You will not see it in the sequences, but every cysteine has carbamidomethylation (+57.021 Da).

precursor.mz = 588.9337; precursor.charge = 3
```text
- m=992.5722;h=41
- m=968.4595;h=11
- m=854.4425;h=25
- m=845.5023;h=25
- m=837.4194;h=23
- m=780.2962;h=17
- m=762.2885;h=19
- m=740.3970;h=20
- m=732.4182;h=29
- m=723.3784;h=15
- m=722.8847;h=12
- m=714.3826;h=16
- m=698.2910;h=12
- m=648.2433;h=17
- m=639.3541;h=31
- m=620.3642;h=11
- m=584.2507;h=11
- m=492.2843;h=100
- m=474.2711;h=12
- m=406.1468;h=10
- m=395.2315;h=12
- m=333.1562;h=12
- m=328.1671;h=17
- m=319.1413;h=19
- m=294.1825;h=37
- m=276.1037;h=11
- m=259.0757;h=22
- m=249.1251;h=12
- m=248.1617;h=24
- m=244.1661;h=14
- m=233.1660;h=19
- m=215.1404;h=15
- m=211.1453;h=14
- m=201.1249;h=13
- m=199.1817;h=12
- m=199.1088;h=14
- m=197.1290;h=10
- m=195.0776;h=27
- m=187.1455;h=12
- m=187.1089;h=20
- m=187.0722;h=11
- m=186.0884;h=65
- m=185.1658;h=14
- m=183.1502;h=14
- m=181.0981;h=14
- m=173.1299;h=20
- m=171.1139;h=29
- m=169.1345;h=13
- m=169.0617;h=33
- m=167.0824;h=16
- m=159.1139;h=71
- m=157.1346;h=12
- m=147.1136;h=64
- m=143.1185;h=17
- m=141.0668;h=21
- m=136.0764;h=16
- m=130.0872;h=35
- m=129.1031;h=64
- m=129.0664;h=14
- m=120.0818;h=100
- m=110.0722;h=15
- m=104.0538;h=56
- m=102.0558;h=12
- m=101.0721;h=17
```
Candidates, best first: {"QM[+15.9949]FGNADMNTFPTFK": "99%"}
Modified residues: oxidation on M2
Elemental formula: C78H113N19O24S2
Error: +8.2 ppm
Protein: ATP synthase peripheral stalk subunit F6, mitochondrial (ATP5PF, P18859)
Protein's organism: Homo sapiens
Neutral mass: 1763.779 Da
Peak assignments: 492.2843 y4, 120.0818 F immonium, 129.1031 y1-18, 147.1136 y1, 104.0538 M immonium, 294.1825 y2, 130.0872 y1-17, 639.3541 y5, 171.1139 internal PT-28, 854.4425 y7, 837.4194 y7-17, 259.0757 b2-17, 740.3970 y6, 762.2885 b7-18, 319.1413 internal FGN, 780.2962 b7, 101.0721 a1, 648.2433 b6-17, 723.3784 y6-17, 199.1088 internal PT, 181.0981 internal PT-18, 395.2315 y3, 249.1251 internal TF, 474.2711 y4-18, 968.4595 y8-17, 187.0722 internal AD, 276.1037 b2, 406.1468 b3-17
Probably co-isolated: GQFIEELITK [z=2] - 186.0884 b2, 248.1617 y2, 333.1562 b3, 732.4182 y6, 845.5023 y7, 992.5722 y8

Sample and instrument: organism=Homo sapiens. Experimental condition: method: Q Exactive, LC-MS/MS. The proteins had been digested by trypsin. Note that fragmentation was by HCD.